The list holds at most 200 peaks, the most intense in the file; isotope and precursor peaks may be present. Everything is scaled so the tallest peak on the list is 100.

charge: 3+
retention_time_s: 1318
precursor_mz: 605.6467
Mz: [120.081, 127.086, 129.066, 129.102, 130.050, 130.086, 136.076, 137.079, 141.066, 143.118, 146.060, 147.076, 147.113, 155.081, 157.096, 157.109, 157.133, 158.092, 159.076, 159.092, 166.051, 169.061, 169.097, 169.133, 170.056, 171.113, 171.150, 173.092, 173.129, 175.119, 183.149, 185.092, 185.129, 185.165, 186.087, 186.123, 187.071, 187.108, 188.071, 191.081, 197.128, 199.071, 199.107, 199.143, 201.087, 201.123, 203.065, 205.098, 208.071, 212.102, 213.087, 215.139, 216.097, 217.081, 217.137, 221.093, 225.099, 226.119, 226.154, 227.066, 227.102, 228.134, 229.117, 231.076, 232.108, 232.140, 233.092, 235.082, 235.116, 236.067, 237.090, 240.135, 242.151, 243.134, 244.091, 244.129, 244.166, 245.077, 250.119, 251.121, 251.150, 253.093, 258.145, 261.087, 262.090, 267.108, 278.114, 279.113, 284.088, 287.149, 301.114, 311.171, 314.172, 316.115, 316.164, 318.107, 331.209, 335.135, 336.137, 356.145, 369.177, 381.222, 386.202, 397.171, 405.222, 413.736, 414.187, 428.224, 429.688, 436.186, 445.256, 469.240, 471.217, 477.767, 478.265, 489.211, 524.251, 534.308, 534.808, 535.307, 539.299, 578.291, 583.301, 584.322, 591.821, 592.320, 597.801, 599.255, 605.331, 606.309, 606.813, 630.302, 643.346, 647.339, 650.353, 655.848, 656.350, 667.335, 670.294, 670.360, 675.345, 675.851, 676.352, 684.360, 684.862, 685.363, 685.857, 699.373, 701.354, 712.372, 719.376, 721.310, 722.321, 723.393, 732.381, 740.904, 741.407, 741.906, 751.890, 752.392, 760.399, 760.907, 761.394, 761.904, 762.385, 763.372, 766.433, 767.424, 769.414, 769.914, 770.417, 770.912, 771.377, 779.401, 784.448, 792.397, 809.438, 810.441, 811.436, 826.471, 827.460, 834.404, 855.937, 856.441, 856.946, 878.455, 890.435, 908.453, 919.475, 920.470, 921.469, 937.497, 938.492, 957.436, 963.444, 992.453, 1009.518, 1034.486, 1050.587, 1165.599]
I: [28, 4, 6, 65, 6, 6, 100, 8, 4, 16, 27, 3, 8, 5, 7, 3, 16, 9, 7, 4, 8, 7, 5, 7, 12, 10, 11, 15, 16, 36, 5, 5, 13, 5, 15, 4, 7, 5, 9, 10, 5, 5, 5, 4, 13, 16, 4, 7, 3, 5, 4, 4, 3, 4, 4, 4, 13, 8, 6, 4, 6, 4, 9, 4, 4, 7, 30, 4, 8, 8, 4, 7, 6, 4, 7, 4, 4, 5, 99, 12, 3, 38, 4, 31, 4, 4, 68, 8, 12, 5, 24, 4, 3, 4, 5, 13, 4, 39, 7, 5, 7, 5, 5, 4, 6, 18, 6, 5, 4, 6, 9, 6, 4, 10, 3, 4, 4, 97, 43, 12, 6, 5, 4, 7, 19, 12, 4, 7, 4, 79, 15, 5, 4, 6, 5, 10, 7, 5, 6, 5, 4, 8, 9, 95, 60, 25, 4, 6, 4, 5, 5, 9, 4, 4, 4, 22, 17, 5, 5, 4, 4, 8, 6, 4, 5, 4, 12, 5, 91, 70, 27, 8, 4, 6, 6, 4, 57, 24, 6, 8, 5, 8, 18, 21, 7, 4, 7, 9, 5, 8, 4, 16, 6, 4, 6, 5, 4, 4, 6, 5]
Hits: {"NYGIGQDIQPQRNVGR": "99%"}
Molecular formula: C76H123N27O25
Monoisotopic mass: 1813.9183 Da
Error: -0.0 ppm
Backbone bonds with an ion: 12 of 15
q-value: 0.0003
Source protein: 60S ribosomal protein L8 (AA0117_g6787, A0A177D7N9)
Precursor neutral mass: 1813.918 Da
Ions assigned:
Imm-Y: 136.076
a2: 250.119
y9²⁺: 534.308
y12²⁺: 684.360
y14²⁺: 769.414
y14²⁺+i: 769.914
b2: 278.114
int VG-CO: 129.102
y12²⁺+i: 684.862
y7-NH3: 809.438
y9²⁺+i: 534.808
b3: 335.135
y1: 175.119
b2-NH3: 261.087
y14²⁺+2i: 770.417
y12²⁺+2i: 685.363
y7-NH3+i: 810.441
int GQD: 301.114
y13²⁺: 740.904
y10²⁺: 591.821
y7²⁺: 413.736
y13²⁺+i: 741.407
int GI-CO: 143.118
int DI-CO: 201.123
y8-NH3: 937.497
int GQ: 186.087
b3-NH3: 318.107
y10²⁺+i: 592.320
y9²⁺+2i: 535.307
a2+i: 251.121
int GI: 171.113
y8²⁺: 477.767
y11²⁺: 655.848
y12-NH3²⁺+i: 676.352
y1-NH3: 158.092
int DI: 229.117
y4: 445.256
Imm-Y+i: 137.079
y12-NH3²⁺: 675.851
int QP: 226.119
y14-NH3²⁺: 760.907
y14²⁺+3i: 770.912
y7: 826.471
int QD: 244.091
b3+i: 336.137
y2: 232.140
y5-NH3: 584.322
y11²⁺+i: 656.350
int VG: 157.096
y11-NH3²⁺: 647.339
int IQ: 242.151
y9-NH3: 1050.587
y7-NH3²⁺: 405.222
y8-NH3+i: 938.492
y10-NH3: 1165.599
y13²⁺+2i: 741.906
y4-NH3: 428.224
b14²⁺: 792.397
b2-NH3+i: 262.090
int YG: 221.093
int GIG: 228.134
y3: 331.209
int QD-CO: 216.097
y8²⁺+i: 478.265
y1-H2O: 157.109

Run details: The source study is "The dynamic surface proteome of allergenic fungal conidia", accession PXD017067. The study profiles surface-exposed and secreted proteins of allergenic fungal conidia by trypsin shaving, comparing the Aspergillus fumigatus surface proteome across growth temperatures and germination stages, and extends the comparison to Alternaria alternata, Penicillium rubens and Cladosporium herbarum. Experimental condition: organism: Alternaria alternata; material: resting conidia. Digested with trypsin. Instrument: Q Exactive.